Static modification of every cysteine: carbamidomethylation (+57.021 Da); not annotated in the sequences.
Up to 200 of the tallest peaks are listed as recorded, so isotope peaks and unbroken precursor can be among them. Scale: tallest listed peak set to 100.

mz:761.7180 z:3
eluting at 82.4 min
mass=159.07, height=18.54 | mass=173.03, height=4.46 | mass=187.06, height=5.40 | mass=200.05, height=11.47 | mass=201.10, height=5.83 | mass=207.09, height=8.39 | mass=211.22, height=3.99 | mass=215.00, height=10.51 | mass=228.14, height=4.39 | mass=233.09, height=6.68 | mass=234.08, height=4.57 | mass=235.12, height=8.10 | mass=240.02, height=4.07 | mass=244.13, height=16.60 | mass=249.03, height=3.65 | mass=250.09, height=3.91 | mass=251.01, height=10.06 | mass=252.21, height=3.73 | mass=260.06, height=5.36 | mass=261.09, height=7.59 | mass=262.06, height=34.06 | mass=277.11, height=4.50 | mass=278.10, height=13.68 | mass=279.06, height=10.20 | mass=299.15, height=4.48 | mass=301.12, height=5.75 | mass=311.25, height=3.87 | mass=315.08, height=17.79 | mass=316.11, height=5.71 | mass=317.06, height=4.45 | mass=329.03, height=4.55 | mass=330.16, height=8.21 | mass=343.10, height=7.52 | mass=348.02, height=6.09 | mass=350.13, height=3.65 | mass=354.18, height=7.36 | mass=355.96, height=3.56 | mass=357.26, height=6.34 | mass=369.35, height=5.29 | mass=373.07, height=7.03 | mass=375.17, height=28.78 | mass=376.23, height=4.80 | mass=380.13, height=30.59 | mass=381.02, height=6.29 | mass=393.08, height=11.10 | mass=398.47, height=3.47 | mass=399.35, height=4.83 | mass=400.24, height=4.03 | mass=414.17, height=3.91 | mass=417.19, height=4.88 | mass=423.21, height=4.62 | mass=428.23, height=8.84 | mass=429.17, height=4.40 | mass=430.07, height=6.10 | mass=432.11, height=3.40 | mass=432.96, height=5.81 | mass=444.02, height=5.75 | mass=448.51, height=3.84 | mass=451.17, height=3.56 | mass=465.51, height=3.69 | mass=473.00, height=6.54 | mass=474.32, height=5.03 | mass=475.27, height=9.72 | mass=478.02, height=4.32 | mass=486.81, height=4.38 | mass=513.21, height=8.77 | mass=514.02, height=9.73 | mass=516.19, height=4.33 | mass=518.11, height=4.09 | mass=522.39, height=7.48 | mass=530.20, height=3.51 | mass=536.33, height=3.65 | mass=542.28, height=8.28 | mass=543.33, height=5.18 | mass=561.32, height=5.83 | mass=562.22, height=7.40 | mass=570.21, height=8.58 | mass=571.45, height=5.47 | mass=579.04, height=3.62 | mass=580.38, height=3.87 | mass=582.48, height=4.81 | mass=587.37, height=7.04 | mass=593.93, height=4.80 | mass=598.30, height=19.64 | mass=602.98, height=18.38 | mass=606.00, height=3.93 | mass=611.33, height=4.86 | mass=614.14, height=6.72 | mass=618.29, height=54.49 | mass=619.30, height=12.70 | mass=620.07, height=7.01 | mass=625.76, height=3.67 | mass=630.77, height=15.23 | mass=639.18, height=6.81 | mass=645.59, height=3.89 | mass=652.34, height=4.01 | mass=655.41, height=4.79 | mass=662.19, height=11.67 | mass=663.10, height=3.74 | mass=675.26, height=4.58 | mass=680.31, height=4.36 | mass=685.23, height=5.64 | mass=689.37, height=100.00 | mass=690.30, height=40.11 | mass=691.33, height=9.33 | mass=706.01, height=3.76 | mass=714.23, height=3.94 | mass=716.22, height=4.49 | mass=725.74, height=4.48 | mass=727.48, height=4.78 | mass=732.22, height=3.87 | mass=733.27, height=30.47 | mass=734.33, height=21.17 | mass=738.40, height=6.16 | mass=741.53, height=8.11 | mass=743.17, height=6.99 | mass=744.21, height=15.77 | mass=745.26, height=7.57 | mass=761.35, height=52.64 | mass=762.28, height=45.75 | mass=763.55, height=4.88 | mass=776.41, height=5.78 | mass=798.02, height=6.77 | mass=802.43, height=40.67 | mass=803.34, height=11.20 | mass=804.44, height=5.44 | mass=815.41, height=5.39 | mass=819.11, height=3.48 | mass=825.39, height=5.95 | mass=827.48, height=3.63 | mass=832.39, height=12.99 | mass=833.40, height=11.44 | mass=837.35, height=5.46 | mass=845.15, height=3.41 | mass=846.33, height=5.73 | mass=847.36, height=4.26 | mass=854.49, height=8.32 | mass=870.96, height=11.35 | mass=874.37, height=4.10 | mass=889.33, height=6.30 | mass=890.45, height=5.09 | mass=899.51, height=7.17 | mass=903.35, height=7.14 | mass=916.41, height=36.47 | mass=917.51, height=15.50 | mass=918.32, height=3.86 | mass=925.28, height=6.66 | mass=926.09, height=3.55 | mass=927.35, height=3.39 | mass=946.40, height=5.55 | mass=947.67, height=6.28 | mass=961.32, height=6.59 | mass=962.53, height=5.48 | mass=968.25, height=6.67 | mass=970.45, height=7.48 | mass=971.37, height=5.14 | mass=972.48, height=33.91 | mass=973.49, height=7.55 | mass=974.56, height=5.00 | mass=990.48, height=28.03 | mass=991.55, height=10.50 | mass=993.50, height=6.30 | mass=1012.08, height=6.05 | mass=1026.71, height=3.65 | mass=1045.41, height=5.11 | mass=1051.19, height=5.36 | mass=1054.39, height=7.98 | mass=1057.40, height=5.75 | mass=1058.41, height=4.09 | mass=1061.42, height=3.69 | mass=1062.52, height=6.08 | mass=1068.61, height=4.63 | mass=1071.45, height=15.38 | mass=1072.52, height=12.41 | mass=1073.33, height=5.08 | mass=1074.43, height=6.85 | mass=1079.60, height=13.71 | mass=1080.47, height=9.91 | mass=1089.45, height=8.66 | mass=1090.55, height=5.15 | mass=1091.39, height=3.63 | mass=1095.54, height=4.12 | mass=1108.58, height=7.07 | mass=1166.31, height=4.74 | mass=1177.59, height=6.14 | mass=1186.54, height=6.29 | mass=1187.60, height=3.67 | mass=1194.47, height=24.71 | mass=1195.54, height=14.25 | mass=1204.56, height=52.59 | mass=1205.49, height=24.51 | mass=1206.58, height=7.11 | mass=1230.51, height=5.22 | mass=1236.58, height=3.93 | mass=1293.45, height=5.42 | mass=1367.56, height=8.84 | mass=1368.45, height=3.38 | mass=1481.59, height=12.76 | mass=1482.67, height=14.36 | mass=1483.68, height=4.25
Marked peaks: 159.07 = imm(W) | 207.09 = a2 | 235.12 = b2 | 244.13 = y2-18 | 262.06 = y2 | 330.16 = b3-18 | 375.17 = y3 | 376.23 = y3 13C | 561.32 = y4 | 598.30 = b5 | 602.98 = b11(2+) | 618.29 = y5 | 619.30 = y5 13C | 689.37 = y6 | 690.30 = y6 13C | 741.53 = b13(2+) | 802.43 = y7 | 803.34 = y7 13C | 832.39 = b7 | 889.33 = b8 | 916.41 = y8 | 917.51 = y8 13C | 972.48 = b9-18 | 973.49 = b9-18 13C | 990.48 = b9 | 991.55 = b9 13C | 1079.60 = y9 | 1080.47 = y9 13C | 1089.45 = b10 | 1090.55 = b10 13C | 1194.47 = y10 | 1195.54 = y10 13C | 1204.56 = b11 | 1205.49 = b11 13C | 1367.56 = b12 | 1368.45 = b12 13C | 1481.59 = b13 | 1482.67 = b13 13C
Sequence: FSLIHYAGTVDYNIAGWLDK
Assignment confidence: 99%
Lower-ranked matches: none in contention
Chemical formula: C108H155N25O30
Calculated mass: 2282.1372 Da
Intensity explained: 41%
Bond coverage: 14 of 19
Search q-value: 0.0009
Source protein: Myosin-1 (MYH1, P12882)
Residues: 580-599
Peptide ends: one end was not made by the enzyme
Order taken from the database: F1-S2, L3-H5, Y6-A7, D19-K20

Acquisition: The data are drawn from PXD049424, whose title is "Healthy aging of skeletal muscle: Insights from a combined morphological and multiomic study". Sample origin: Homo sapiens. Experimental condition: material: skeletal muscle biopsy; clinical group: healthy (no neuromuscular disorder); extract: whole tissue protein lysate, tryptic digest. The sample was digested using trypsin. MS2 spectra: HCD, acquired on Orbitrap Fusion Lumos. The fragment scans are low resolution (about ±0.5 m/z).